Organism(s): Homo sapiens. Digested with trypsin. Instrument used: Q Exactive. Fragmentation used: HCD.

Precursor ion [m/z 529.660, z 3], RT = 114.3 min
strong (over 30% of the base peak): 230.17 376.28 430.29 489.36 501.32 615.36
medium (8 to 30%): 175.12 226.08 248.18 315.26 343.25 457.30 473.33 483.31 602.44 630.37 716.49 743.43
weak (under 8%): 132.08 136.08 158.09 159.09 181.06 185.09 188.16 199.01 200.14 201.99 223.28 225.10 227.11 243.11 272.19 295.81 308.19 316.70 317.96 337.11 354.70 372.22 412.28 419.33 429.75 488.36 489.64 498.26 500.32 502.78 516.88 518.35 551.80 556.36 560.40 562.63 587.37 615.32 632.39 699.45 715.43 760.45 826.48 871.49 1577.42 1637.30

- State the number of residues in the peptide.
  The peptide is 10 residues long.

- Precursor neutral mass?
  By the relation M = (m/z − 1.00728) × 3, M is 1585.958 Da.

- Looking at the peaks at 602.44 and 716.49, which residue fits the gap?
  The spacing comes out at 114.05. That corresponds to asparagine (N), residue mass 114.04.

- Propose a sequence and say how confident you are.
  (+229.16)-LSANQQNILK(+229.16)
Confidence: confident

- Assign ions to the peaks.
  230.17 cleaved tag | 243.11 internal NQ | 315.26 a1 | 343.25 b1 | 376.28 y1 | 412.28 b2-18 | 430.29 b2 | 473.33 a3 | 483.31 b3-18 | 489.36 y2 | 501.32 b3 | 587.37 a4 | 602.44 y3 | 615.36 b4 | 699.45 y4-17 | 716.49 y4 | 871.49 b6

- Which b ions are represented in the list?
  b1, b2, b3, b4 and b6.